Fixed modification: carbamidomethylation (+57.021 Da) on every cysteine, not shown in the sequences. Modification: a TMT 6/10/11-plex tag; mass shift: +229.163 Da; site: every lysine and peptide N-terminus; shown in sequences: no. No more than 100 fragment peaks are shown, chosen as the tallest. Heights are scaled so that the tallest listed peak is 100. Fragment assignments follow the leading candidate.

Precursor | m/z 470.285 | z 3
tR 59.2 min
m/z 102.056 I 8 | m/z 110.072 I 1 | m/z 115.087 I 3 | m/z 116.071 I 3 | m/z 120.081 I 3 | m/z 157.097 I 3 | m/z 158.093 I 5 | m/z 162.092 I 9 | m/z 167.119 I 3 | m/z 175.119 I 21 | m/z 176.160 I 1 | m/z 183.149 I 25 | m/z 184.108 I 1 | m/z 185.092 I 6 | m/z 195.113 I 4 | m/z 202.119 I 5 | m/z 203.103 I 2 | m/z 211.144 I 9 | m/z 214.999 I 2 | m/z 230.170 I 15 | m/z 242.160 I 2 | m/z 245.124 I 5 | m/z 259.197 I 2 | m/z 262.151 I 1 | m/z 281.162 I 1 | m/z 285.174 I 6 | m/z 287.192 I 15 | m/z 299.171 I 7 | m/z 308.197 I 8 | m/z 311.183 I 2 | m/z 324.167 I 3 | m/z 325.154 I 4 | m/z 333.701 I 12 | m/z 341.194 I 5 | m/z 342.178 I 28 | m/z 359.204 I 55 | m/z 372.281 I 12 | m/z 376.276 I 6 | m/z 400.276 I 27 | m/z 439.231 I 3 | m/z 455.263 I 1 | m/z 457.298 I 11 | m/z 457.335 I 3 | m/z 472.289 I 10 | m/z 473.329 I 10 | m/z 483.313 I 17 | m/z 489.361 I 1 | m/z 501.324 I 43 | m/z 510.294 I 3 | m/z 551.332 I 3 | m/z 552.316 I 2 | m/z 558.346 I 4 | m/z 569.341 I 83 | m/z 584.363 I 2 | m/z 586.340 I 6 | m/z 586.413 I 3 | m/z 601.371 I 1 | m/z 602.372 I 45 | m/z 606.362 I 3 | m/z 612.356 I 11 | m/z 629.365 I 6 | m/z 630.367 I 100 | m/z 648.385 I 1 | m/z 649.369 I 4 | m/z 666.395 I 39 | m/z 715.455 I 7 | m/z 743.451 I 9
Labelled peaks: 175.119 (y1 +R); 262.151 (y2 +S); 359.204 (y3 +P); 472.289 (y4 +I); 569.341 (y5 +P); 285.174 (y5++); 666.395 (y6 +P); 333.701 (y6++); 287.192 (b1 +G); 400.276 (b2 +L); 501.324 (b3 +T); 630.367 (b4 +E); 743.451 (b5 +I); 158.093 (y1-NH3); 245.124 (y2-NH3); 341.194 (y3-H2O); 342.178 (y3-NH3); 455.263 (y4-NH3); 551.332 (y5-H2O); 552.316 (y5-NH3); 648.385 (y6-H2O); 649.369 (y6-NH3); 483.313 (b3-H2O); 612.356 (b4-H2O); 259.197 (a1); 372.281 (a2); 473.329 (a3); 602.372 (a4); 715.455 (a5); 157.097 (internal PS-CO); 167.119 (internal PP-CO); 183.149 (internal IP-CO); 185.092 (internal PS); 195.113 (internal PP); 211.144 (internal IP); 308.197 (internal IPP); 102.056 (Imm-E); 230.170 (whole tag)
Call: GLTEIPPIPSR
Est. probability: 0.99
Elemental formula: C61[13C]4H110N15[15N]O18 | Monoisotopic mass: 1407.8289 Da | Share of listed intensity explained: 87% | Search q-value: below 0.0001 | Protein's organism: Mus musculus

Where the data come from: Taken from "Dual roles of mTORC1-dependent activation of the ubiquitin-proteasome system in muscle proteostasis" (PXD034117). The biological material was derived from Mus musculus. Sample conditions: material: skeletal muscle. Protein cleavage by trypsin. Tandem mass spectra were obtained on Q Exactive HF.